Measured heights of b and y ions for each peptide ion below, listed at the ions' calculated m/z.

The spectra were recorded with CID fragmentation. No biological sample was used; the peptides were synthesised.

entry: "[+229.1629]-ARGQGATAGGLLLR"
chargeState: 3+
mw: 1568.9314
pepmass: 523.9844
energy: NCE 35
moz: [175.119,229.158,257.689,286.200,288.203,301.207,321.698,350.229,385.727,400.753,401.287,436.272,457.308,471.770,500.280,514.371,528.812,571.393,585.333,628.414,635.373,641.875,642.388,698.417,699.451,770.447,800.499,871.495,928.557,1056.616,1113.637,1169.659,1282.743]
y: [16,6,3,2,4,3,3,8,7,2,8,13,4,9,8,7,36,46,100,75,1,82,75,41,47,4,22,7,5,6,3,5,2]
ion: ["y1+","b2++","y4++","y5++","y2+","b1+","b4++","y7++","b6++","y8++","y3+","y9++","b2+","b8++","b9++","y4+","y11++","y5+","b11++","y6+","y13++","b12++","b4+","b13++","y7+","b6+","y8+","b7+","y10+","y11+","y12+","b11+","b12+"]

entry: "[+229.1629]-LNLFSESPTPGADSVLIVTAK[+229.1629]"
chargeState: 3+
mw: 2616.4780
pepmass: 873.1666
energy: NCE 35
moz: [376.276,447.313,530.352,548.361,570.381,647.429,700.422,717.450,760.513,799.472,804.482,842.988,933.524,972.665,1020.556,1138.123,1174.724,1218.657,1443.768,1744.896]
y: [100,91,6,82,3,67,12,15,30,12,3,12,36,3,24,6,3,58,3,6]
ion: ["y1+","y2+","y8++","y3+","b3+","y4+","y12++","b4+","y5+","y14++","b5+","y15++","b6+","y7+","b7+","y20++","y9+","b9+","b12+","b15+"]

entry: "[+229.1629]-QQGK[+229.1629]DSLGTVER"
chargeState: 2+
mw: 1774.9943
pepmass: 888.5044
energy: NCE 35
moz: [304.162,358.229,403.230,486.287,504.278,543.309,561.299,608.359,617.354,636.869,645.864,674.383,687.393,709.894,736.927,761.415,801.449,876.442,900.567,1015.594,1102.626,1215.710,1233.700,1272.731,1290.721,1373.779,1418.780,1472.847,1601.890]
y: [1,5,1,5,2,3,5,3,1,2,5,4,9,2,9,100,28,4,4,99,3,4,2,3,8,1,3,2,15]
ion: ["y2+","b1+","y3+","b2+","y4+","b3+","y5+","b7++","y9++","b8++","y10++","y6+","b9++","y11++","b10++","y7+","b11++","y8+","b4+","b5+","b6+","b7+","y9+","b8+","y10+","b9+","y11+","b10+","b11+"]

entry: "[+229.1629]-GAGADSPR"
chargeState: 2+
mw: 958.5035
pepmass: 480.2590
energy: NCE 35
moz: [175.119,272.172,287.192,358.229,359.204,415.250,474.231,486.287,601.314,602.289,673.326,688.346,785.399]
y: [8,3,2,3,77,2,1,2,100,28,2,14,2]
ion: ["y1+","y2+","b1+","b2+","y3+","b3+","y4+","b4+","b5+","y6+","y7+","b6+","b7+"]

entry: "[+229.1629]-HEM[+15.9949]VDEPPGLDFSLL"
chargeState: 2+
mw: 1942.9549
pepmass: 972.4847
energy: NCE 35
moz: [332.218,479.286,496.272,542.253,594.313,619.290,643.307,675.832,707.397,733.345,742.376,764.419,806.879,850.395,857.402,861.472,906.937,986.445,1083.498,1087.567,1202.594,1237.572,1350.656,1465.683]
y: [4,2,4,4,4,2,4,26,2,61,9,4,4,65,43,15,39,100,9,11,2,4,11,7]
ion: ["y3+","y4+","b2+","b7++","y5+","b9++","b3+","b10++","y6+","b11++","b4+","y7+","b12++","b13++","b5+","y8+","b14++","b6+","b7+","y10+","y11+","b9+","b10+","b11+"]